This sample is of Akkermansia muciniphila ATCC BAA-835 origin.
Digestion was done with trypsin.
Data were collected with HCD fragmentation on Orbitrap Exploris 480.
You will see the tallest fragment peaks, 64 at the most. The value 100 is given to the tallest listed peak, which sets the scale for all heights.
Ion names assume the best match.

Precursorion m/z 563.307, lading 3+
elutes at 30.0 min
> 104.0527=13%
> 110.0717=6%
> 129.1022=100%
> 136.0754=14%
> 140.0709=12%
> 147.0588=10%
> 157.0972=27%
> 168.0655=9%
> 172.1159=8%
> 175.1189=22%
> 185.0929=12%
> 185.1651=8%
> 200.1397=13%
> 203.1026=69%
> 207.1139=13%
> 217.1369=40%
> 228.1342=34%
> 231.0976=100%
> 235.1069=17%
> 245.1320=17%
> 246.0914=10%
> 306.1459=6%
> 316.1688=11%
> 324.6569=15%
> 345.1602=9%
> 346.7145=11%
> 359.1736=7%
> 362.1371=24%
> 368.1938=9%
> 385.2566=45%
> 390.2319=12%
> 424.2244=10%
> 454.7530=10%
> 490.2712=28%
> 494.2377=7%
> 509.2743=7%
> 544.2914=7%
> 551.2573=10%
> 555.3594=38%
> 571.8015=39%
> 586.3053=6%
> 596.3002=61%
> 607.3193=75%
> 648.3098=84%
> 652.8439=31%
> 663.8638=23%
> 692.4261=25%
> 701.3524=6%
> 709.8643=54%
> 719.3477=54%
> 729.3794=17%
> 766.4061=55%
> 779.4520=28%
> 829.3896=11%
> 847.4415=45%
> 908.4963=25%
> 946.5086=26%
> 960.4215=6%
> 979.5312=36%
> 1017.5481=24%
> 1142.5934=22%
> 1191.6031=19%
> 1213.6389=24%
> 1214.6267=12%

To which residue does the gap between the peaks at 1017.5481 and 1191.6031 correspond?
It works out to 174.0550, which fits cysteine (C) with propionamide (residue mass 174.0463).

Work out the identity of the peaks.
y1 175.1189, y4 494.2377, y5 551.2573, y6 648.3098, y6++ 324.6569, y7 719.3477, y8 847.4415, y8++ 424.2244, y9 946.5086, y10 1017.5481, y10++ 509.2743, y11 1191.6031, y11++ 596.3002, y12++ 652.8439, y13++ 709.8643, y14++ 766.4061, b2 157.0972, y13-NH3++ 701.3524, a2 129.1022, int. KA 200.1397, int. LN 228.1342, int. C(pam)A 246.0914, int. C(pam)AV 345.1602, int. IC(pam)A 359.1736

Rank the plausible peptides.
GVLNIC(pam)AVKAPGFGDR [very likely]

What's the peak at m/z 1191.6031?
It is y11 at m/z 1191.6031: the last 11 residues (CAVKAPGFGDR), charge 1+.

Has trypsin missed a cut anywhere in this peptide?
1 left uncut: after K9.

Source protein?
Chaperonin GroEL (groEL, B2UKV8), residues 268 to 283.

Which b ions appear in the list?
b2.